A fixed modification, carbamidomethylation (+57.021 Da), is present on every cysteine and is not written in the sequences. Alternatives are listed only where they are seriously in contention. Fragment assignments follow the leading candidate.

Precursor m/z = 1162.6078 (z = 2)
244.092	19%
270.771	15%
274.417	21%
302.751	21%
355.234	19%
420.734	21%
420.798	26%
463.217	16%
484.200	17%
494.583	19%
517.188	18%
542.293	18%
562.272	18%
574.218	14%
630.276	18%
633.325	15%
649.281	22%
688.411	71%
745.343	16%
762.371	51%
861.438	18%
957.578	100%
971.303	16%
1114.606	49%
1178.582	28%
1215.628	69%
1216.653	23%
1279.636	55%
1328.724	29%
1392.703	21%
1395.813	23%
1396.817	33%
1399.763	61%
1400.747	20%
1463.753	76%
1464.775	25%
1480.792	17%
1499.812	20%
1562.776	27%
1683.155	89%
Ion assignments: 463.217 [int SDFL] | 484.200 [b5-18] | 649.281 [b6] | 688.411 [y6] | 762.371 [b7] | 861.438 [b8] | 1178.582 [y10] | 1215.628 [b12-18] | 1279.636 [y11] | 1328.724 [y12-64] | 1392.703 [y12] | 1399.763 [y13-64] | 1463.753 [y13]
Top hit: EAVSDFLVALTSQM(+15.99)QPAM(+15.99)LLK, 90%
Mods: oxidation on M14 and oxidation on M18
Chemical formula: C102H170N24O33S2
Mass error: +8.9 ppm
Cleavages seen: 7 of 20
From protein: Ryanodine receptor (RyR, Q24498)
Organism: Drosophila melanogaster
Stretches of unproven order: E1-F6, S12-Q15, P16-K21

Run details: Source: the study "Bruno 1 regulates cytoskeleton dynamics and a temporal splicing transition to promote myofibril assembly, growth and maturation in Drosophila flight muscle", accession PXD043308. Species of origin: Drosophila melanogaster. Sample conditions: material: flight muscle. Digestion enzyme: trypsin. Acquisition details: instrument Q Exactive HF, fragmentation HCD.